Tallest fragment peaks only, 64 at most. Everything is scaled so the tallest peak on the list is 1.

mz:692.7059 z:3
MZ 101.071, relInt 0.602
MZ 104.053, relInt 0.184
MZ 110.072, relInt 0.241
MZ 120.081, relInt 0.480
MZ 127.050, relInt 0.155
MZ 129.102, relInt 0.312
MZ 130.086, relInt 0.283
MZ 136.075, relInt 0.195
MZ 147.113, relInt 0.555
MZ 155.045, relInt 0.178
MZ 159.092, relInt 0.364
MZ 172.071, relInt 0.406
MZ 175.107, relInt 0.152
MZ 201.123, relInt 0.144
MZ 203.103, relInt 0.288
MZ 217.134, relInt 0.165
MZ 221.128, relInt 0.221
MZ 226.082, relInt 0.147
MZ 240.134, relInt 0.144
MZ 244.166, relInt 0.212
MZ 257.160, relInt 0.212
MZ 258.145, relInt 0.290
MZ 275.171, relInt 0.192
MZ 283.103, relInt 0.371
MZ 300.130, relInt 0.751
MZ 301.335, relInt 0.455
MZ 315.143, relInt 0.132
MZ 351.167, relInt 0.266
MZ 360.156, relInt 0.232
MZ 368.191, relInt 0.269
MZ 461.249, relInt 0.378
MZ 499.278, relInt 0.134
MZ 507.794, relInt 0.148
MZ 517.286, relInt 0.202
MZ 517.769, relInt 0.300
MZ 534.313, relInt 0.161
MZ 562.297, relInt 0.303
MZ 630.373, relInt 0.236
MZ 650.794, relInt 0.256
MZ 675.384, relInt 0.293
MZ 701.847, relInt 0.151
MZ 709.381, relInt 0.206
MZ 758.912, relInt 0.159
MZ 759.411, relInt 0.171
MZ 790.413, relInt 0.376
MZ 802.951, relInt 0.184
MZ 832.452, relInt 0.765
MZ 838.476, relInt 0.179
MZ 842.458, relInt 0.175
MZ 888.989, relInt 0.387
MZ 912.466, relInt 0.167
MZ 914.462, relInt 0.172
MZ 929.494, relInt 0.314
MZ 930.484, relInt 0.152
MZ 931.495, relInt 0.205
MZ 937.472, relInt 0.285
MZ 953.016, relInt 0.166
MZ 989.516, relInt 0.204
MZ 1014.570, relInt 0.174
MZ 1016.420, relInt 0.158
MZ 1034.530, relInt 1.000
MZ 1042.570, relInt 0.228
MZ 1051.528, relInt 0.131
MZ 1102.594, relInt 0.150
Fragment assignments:
mz,ion
147.113,y1
275.171,y2
461.249,y3
562.297,y4
675.384,y5
790.413,y6
937.472,y7
1034.530,y8
517.769,y8^2+
709.381,y11^2+
758.912,y12^2+
832.452,y13^2+
888.989,y14^2+
953.016,y15^2+
172.071,b2
300.130,b3
929.494,b8
1042.570,b9
129.102,y1-18
130.086,y1-17
257.160,y2-18
258.145,y2-17
155.045,b2-17
283.103,b3-17
912.466,b8-17
315.143,int. WQ
360.156,int. PFD
517.286,int. FVRN
101.071,immonium Q
120.081,immonium F
159.092,immonium W
759.411,y12^2+ 13C
Ranking:
#1 GNQIFVRNLPFDLTWQK 99%
PTMs: none; Molecular formula: C97H146N26O25; Monoisotopic mass: 2075.0952 Da; Intensity explained: 64%; Cleavages seen: 14 of 16; Protein's organism: Mus musculus; Stretches of unproven order: G1-N2, R7-N8

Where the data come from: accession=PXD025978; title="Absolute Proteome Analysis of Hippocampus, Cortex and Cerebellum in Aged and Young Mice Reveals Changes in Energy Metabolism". The biological material was derived from Mus musculus. Sample details: strain: C57BL/10J; extract: SDS lysate, MED FASP LysC and trypsin digest. The peptides come from proteins digested with trypsin. Instrument and fragmentation method: Q Exactive HF, HCD.